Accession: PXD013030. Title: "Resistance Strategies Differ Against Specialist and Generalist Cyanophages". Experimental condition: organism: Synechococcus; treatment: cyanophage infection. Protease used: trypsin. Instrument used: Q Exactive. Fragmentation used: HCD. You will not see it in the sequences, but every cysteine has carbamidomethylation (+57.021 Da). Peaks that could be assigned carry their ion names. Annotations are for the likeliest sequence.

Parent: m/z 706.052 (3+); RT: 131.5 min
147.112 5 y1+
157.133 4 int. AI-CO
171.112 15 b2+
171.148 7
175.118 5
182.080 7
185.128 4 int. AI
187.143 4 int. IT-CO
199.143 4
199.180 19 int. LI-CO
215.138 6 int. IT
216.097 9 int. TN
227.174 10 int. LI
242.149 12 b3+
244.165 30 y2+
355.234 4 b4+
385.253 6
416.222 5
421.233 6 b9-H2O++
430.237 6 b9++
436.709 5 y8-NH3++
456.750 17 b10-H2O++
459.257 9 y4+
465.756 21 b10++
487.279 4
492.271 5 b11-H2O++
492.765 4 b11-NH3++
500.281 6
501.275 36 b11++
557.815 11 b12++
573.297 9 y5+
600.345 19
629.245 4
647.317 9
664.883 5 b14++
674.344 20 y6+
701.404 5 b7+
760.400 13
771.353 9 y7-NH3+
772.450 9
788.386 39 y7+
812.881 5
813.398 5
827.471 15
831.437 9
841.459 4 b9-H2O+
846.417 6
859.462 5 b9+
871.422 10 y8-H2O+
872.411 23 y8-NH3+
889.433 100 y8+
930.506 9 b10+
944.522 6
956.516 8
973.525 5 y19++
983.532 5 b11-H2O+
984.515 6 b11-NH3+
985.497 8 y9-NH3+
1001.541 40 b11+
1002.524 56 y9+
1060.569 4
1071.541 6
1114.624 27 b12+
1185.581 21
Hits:
  AVAIM(ox)KAASAALITNTNSQPK	99%
Intensity explained: 77%
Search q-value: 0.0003
Order not fixed by the main ion series: A1-V2, M5-A7, A8-S9, S18-Q19